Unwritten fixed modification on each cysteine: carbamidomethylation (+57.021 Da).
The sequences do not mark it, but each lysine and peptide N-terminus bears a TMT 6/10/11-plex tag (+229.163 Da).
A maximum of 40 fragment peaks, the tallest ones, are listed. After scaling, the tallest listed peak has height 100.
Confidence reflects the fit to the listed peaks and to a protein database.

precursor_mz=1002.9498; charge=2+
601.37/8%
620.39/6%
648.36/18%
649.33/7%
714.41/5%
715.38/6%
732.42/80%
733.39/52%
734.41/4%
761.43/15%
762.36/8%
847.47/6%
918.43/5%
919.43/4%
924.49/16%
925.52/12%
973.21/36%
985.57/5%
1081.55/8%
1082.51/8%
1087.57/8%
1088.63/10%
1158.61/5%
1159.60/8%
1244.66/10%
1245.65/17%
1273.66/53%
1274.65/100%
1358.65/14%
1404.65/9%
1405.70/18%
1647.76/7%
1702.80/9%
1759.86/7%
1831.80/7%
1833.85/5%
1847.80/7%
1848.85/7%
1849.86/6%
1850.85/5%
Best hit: ECEIYYADMPAEER
Assignment confidence: 0.99
Competing matches: none found
Modified residues: only the fixed ones; Molecular formula: C83[13C]4H130N19[15N]O30S2; Calculated mass: 2003.8808 Da; Intensity explained: 47%; Cleavages seen: 7 of 13; Protein match: DNA endonuclease RBBP8 (RBBP8, Q99708); Taxon: Homo sapiens
Fragment ions: 601.37 y5; 732.42 y6 +M; 847.47 y7 +D; 918.43 y8 +A; 1081.55 y9 +Y; 1244.66 y10 +Y; 648.36 b3 +ECE; 761.43 b4 +I; 924.49 b5 +Y; 1087.57 b6 +Y; 1158.61 b7 +A; 1273.66 b8 +D; 1404.65 b9 +M; 714.41 y6-H2O; 715.38 y6-NH3; 620.39 a3; 1245.65 a8; 649.33 b3 13C; 762.36 b4 13C

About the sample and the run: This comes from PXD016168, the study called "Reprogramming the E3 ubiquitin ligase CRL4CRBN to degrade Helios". The sample under study is from Homo sapiens. Experimental condition: run type: fraction series; strain: Jurkat; material: cells; health: T-cell acute lymphoblastic leukemia cell line; time: 4 hours; tmt channels: vehicle (DMSO) x3, ALV1 1 µM, ALV2 1 µM; fraction: 11. The proteins were cleaved with trypsin. Acquisition: CID on Orbitrap Fusion Lumos. Fragment m/z values are accurate only to about 0.5.